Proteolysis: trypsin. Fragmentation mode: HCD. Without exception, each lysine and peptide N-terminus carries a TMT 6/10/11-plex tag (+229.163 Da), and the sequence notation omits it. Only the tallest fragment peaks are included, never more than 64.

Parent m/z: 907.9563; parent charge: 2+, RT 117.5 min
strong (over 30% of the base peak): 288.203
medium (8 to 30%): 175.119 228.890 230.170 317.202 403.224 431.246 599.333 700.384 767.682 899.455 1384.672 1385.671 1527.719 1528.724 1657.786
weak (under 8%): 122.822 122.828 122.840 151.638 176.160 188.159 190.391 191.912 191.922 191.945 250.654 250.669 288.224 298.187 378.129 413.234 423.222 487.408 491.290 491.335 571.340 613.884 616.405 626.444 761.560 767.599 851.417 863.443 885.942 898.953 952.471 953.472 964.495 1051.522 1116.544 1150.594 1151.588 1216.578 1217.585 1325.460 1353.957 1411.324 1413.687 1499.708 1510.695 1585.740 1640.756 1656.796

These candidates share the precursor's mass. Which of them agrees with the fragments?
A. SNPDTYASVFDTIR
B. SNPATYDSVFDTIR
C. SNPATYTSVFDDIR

SNPATYTSVFDDIR, listed as C.

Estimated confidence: confident
What each peak is:
y2 288.203
b2 431.246
y1 175.119
intact tag 230.170
b12 13C 1528.724
p-NH3^2 899.455
b12 1527.719
b1 317.202
y12 13C 1385.671
b5 700.384
b4 599.333
y3 403.224
y12 1384.672
b6 863.443
b7 964.495
p-H2O^2 898.953
y10 13C 1217.585
a4 571.340
int. FDD 378.129
b8 1051.522
y10 1216.578
y8 13C 953.472
y8 952.471
b9 13C 1151.588
y7 851.417
b2-H2O 413.234
b12-NH3 1510.695
b9 1150.594